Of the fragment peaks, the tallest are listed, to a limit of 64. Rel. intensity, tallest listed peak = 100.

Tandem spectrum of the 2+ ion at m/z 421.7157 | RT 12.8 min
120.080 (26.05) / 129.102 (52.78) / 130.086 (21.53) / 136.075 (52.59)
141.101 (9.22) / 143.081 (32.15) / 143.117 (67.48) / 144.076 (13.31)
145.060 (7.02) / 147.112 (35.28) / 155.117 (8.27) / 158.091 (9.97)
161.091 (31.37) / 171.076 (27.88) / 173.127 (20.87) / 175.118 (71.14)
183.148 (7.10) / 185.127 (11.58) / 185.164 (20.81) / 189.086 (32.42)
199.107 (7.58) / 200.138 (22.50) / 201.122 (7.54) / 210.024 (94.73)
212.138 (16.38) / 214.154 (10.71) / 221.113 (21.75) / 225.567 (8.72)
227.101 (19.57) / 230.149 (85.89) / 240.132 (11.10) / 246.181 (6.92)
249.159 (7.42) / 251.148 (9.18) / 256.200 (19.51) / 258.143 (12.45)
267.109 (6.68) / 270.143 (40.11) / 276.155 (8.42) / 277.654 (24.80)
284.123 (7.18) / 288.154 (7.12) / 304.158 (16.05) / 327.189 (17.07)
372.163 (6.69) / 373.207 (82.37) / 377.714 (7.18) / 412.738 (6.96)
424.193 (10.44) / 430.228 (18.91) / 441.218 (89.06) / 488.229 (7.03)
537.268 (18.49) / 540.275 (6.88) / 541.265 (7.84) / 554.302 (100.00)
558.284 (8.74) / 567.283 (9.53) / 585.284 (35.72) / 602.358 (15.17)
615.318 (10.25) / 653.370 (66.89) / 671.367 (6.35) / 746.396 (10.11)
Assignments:
| m/z | ion |
|---|---|
| 147.112 | y1 +K |
| 276.155 | y2 +E |
| 373.207 | y3 +P |
| 488.229 | y4 +D |
| 585.284 | y5 +P |
| 145.060 | b1 +[Carbamidomethyl]-S |
| 258.143 | b2 +L |
| 129.102 | y1-H2O |
| 130.086 | y1-NH3 |
| 240.132 | b2-H2O |
| 230.149 | a2 |
Putative peptide: [Carbamidomethyl]-SLPDPEK (0.80)
Measured neutral mass: 841.417 Da

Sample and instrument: The biological material was derived from Arabidopsis thaliana. Recorded for this sample: material: anthers; time: flower stage 12-15; extract: immunoprecipitate. Enzyme: trypsin. Instrument and fragmentation method: LTQ, HCD.